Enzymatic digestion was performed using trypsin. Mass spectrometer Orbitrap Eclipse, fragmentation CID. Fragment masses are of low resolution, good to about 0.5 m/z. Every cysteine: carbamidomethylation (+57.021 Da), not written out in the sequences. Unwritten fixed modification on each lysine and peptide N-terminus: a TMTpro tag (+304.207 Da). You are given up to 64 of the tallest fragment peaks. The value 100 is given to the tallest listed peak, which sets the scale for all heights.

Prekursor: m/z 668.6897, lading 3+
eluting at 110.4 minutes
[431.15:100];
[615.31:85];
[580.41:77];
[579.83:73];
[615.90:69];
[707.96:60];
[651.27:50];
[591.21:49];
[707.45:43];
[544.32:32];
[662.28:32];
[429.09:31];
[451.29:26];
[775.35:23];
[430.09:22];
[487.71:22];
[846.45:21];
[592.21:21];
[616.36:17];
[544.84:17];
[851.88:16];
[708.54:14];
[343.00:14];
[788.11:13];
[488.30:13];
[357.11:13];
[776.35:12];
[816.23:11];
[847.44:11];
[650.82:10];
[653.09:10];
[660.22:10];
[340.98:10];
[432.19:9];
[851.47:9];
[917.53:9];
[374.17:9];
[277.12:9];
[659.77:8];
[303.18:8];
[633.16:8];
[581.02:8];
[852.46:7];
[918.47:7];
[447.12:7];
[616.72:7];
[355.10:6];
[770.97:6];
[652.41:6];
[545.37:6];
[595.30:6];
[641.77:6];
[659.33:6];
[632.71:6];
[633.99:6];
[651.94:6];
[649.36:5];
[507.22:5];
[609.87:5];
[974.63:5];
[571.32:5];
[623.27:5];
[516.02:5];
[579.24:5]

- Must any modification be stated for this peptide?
  No, none.

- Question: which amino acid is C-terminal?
  The residue is histidine (H).

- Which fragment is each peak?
  303.18	y2 +FH
374.17	y3 +A
431.15	y4 +G
591.21	y5 +C
662.28	y6 +A
775.35	y7 +L
846.45	y8 +A
516.02	y10++ +LA
659.33	b4
917.53	b6 +EE
974.63	b7 +G
579.83	b9++ +LA
615.31	b10++ +A
707.45	b12++ +LA
816.23	b14++ +CG
851.47	b15++ +A
544.32	y11++ or b8++
432.19	y4 isotope
592.21	y5 isotope
776.35	y7 isotope
847.44	y8 isotope
918.47	b6 isotope

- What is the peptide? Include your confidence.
  AALVEEGLAALACGAFH (very strong, 99%)

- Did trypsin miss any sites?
  No site was missed.